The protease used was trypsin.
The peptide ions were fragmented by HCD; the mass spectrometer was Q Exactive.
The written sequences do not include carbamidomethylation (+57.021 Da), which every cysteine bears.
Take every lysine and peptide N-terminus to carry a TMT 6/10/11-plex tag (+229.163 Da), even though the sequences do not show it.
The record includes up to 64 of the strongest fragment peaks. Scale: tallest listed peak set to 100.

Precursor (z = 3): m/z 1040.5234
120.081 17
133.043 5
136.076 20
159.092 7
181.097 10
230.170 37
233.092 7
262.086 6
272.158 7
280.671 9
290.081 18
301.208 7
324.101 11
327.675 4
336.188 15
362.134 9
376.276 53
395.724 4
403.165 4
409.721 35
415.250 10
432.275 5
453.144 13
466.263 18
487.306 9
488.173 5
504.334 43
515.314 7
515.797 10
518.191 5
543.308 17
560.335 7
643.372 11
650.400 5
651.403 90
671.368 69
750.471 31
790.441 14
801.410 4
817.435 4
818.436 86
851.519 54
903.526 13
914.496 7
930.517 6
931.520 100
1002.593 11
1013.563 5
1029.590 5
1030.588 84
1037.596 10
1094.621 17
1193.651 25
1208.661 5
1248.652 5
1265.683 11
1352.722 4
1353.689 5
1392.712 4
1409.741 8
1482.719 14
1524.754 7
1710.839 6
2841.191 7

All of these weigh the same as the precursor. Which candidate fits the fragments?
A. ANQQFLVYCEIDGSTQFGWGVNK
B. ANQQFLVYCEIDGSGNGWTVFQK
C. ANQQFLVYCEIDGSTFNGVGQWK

B

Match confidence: secure
Explained peaks: [(120.081, "immonium F"), (133.043, "immonium C(cam)"), (136.076, "immonium Y"), (159.092, "immonium W"), (230.170, "whole tag"), (262.086, "internal CE-CO"), (290.081, "internal CE"), (301.208, "b1+"), (324.101, "internal YC"), (376.276, "y1+"), (403.165, "internal CEI"), (415.250, "b2+"), (453.144, "internal YCE"), (487.306, "y2-NH3+"), (504.334, "y2+"), (515.314, "a3+"), (518.191, "internal CEID"), (543.308, "b3+"), (643.372, "a4+"), (651.403, "y3+"), (671.368, "b4+"), (750.471, "y4+"), (790.441, "a5+"), (801.410, "b5-NH3+"), (818.436, "b5+"), (851.519, "y5+"), (903.526, "a6+"), (914.496, "b6-NH3+"), (931.520, "b6+"), (1002.593, "a7+"), (1013.563, "b7-NH3+"), (1030.588, "b7+"), (1037.596, "y6+"), (1094.621, "y7+"), (1193.651, "b8+"), (1208.661, "y8+"), (1248.652, "y9-NH3+"), (1265.683, "y9+"), (1352.722, "y10+"), (1353.689, "b9+"), (1392.712, "y11-NH3+"), (1409.741, "y11+"), (1482.719, "b10+"), (1524.754, "y12+"), (1710.839, "b12+")]